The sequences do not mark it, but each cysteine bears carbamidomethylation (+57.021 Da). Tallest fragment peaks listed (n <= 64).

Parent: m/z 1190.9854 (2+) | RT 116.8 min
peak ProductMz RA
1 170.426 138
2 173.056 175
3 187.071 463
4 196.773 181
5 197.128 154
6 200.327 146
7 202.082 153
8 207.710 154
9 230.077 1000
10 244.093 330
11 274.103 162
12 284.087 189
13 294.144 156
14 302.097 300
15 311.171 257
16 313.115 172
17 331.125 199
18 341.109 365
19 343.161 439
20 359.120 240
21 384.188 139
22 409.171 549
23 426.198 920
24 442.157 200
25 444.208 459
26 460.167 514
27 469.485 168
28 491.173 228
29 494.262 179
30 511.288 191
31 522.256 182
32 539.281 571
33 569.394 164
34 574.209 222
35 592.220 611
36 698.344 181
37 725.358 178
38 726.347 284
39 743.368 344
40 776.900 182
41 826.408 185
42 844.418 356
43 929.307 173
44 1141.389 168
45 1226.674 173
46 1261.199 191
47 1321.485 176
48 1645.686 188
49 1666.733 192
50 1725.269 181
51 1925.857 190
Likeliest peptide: DNLTLWTSENQGDEGETGDGEN [0.90]
Theoretical neutral mass: 2379.9575 Da
Mass error: -0.5 ppm
Bonds covered: 8 of 21
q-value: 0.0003
Neutral mass: 2379.956 Da
Residues whose order the peaks leave open: D1-N2, L5-W6, S8-E9, N10-E16, G18-N22
Ions assigned: [(173.056, "int. GD"), (187.071, "int. EG"), (202.082, "a2"), (230.077, "b2"), (244.093, "y2-H2O"), (274.103, "int. TGD"), (302.097, "y3-NH3"), (313.115, "int. SEN-H2O"), (331.125, "int. SEN"), (343.161, "b3"), (359.120, "int. GDEG"), (426.198, "b4-H2O"), (444.208, "b4"), (491.173, "y5"), (539.281, "b5-H2O"), (574.209, "y6-H2O"), (592.220, "y6"), (725.358, "b6-H2O"), (726.347, "b6-NH3"), (743.368, "b6"), (826.408, "b7-H2O"), (844.418, "b7"), (1321.485, "y13")]

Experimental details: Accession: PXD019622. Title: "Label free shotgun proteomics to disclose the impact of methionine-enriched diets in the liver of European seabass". Sample from Dicentrarchus labrax. Peptides were produced with trypsin as the protease. The instrument in this experiment was Q Exactive.